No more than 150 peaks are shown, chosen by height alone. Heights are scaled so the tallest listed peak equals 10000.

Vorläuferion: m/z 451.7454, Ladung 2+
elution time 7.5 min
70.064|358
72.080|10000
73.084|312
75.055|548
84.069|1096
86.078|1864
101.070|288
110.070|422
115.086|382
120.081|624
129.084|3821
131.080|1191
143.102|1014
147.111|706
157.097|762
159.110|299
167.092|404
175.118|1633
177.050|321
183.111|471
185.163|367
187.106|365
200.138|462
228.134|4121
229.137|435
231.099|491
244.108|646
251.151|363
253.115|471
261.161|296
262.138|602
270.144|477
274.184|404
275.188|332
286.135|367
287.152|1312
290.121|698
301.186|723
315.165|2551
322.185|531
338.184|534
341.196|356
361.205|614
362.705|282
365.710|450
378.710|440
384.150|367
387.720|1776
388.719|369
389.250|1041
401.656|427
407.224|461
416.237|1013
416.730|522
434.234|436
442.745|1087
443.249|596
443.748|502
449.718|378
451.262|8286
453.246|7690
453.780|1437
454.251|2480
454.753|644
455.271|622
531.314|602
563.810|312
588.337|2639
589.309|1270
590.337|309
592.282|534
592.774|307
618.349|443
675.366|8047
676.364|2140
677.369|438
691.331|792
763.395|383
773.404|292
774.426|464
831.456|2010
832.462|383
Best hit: AGVSGGIVDK
Confidence: 0.90
Theoretical neutral mass: 901.4869 Da | Intensity explained: 46% | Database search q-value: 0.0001 | From protein: Large ribosomal subunit protein uL24 (rplX, G4STK7) | Residues: 51-60 | Taxon: Methylotuvimicrobium alcaliphilum | Observed mass: 901.476 Da | Residues whose order the peaks leave open: G6-I7
Identified fragments:
- 72.080: imm. V
- 73.084: imm. V isotope
- 101.070: a2
- 147.111: y1
- 157.097: int(GV)
- 187.106: int(VS)
- 200.138: a3
- 228.134: b3
- 229.137: b3 isotope
- 262.138: y2
- 315.165: b4
- 338.184: y7^2+
- 361.205: y3
- 378.710: y8-H2O^2+
- 387.720: y8^2+
- 407.224: y9-H2O^2+
- 416.237: y9^2+
- 442.745: precursor-H2O^2+
- 443.249: precursor-H2O^2+ isotope
- 443.748: precursor-H2O^2+ 2nd isotope
- 531.314: y5
- 588.337: y6
- 675.366: y7
- 676.364: y7 isotope
- 677.369: y7 2nd isotope
- 774.426: y8
- 831.456: y9
- 832.462: y9 isotope

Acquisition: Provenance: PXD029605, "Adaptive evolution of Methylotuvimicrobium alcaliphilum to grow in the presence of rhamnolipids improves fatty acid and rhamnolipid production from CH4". Species sampled: Methylotuvimicrobium alcaliphilum 20Z. Batch cultures in 10 ml Pi medium (3% NaCl) under methane:air at 30°C; cells harvested at 24 and 48 h, stored at −80°C; whole-proteome digestion and LC-MS/MS per published protocol; label-free NSAF quantification. Recorded for this sample: material: cells; medium: Pi medium with methane. Proteolytic enzyme: trypsin. Mass spectrometer: 6550 iFunnel Q-TOF LC/MS.